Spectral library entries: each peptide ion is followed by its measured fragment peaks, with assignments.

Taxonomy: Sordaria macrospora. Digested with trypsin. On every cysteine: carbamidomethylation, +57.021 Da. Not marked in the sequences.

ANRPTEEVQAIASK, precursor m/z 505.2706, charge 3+
```text
1096.538:33 <b(10)>;
1025.503:14 <b(9)>;
897.436:171 <b(8)>;
869.445:58 <a(8)>;
845.471:38 <y(8)>;
798.372:1000 <b(7)>;
781.348:17 <b(7)-NH3>;
780.362:30 <b(7)-H2O>;
770.378:205 <a(7)>;
760.937:34;
760.433:14;
727.333:37;
721.881:19 <y(13)²⁺>;
716.428:110 <y(7)>;
669.331:284 <b(6)>;
660.311:16;
652.303:38 <b(6)-NH3>;
641.332:66 <a(6)>;
617.361:375 <y(6)>;
600.336:292 <y(6)-NH3>;
599.352:137 <y(6)-H2O>;
597.334:18;
540.290:76 <b(5)>;
523.269:14;
522.278:46 <b(5)-H2O>;
489.303:382 <y(5)>;
457.194:17 <internal-PTEE>;
449.225:34 <b(8)²⁺>;
435.229:27;
426.713:15;
426.225:19;
418.264:147 <y(4)>;
399.691:79 <b(7)²⁺>;
399.197:52;
385.692:27;
367.198:23;
366.214:23;
342.188:117 <b(3)>;
339.165:15;
313.187:52 <internal-QAI>;
305.181:291 <y(3)>;
299.172:17 <internal-VQA>;
296.161:44;
287.173:15 <y(3)-H2O>;
268.165:26;
256.166:24 <internal-AIA>;
241.082:16;
234.144:195 <y(2)>;
228.135:45 <internal-VQ>;
216.133:55 <y(2)-H2O>;
211.108:25;
201.123:20 <y(4)-NH3²⁺>;
199.108:25 <internal-PT>;
196.981:26;
186.088:29 <b(2)>;
185.128:41 <internal-AI>;
183.112:45;
171.112:46 <internal-PT-CO>;
157.133:44 <internal-AI-CO>;
147.113:97 <y(1)>;
136.076:16;
130.087:39 <y(1)-NH3>;
130.050:29;
129.102:89 <y(1)-H2O>
```
Chance of being right: 0.99